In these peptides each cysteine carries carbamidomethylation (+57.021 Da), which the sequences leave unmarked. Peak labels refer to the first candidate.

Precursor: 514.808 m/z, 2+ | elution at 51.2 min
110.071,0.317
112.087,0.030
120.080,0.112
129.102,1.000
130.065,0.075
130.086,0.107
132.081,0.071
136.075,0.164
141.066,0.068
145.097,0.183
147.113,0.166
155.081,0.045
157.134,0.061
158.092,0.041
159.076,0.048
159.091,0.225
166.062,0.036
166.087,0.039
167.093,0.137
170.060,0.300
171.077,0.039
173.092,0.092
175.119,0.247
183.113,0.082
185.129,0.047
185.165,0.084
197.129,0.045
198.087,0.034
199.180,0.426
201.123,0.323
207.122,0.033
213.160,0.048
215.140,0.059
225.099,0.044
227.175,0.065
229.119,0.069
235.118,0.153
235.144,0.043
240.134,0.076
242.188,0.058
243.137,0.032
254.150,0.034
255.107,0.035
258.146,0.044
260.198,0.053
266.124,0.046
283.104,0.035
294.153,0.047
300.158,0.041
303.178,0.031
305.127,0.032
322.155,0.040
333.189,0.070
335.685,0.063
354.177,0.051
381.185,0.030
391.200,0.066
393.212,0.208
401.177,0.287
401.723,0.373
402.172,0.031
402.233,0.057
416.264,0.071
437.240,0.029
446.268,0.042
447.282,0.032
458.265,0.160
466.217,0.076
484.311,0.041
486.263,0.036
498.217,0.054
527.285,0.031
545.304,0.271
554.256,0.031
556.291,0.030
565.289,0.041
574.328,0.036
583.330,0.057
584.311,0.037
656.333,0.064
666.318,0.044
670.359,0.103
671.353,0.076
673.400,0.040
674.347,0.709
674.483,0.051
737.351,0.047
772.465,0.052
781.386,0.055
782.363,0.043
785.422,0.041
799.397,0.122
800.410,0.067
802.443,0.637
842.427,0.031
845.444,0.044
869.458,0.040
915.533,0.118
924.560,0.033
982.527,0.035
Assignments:
immonium R-NH3: 112.087
y1-NH3: 158.092
y1: 175.119
a2: 199.180
b2: 227.175
y2: 303.178
y6-NH3++: 393.212
y6++: 401.723
y3: 416.264
y7++: 458.265
b4: 484.311
y4: 545.304
y5-H2O: 656.333
y5: 674.347
y6-NH3: 785.422
y6: 802.443
y7: 915.533
Proposed sequence: LLKEELQR
Conf.: 99%
Formula: C45H81N13O14; Matched intensity: 34%; Bonds covered: 7 of 7; Source protein: Transcription elongation factor GreA (greA, Q1LLA5); Taxon: Cupriavidus metallidurans; Cleavage: one end was not made by the enzyme; Residues whose order the peaks leave open: none

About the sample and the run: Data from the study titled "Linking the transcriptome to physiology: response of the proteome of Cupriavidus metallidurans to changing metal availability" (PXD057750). The sample is from Cupriavidus metallidurans CH34. Sample details: medium: Tris-buffered mineral salt medium with sodium gluconate. Cleavage enzyme: trypsin. Instrument and fragmentation method: Orbitrap Exploris 480, HCD.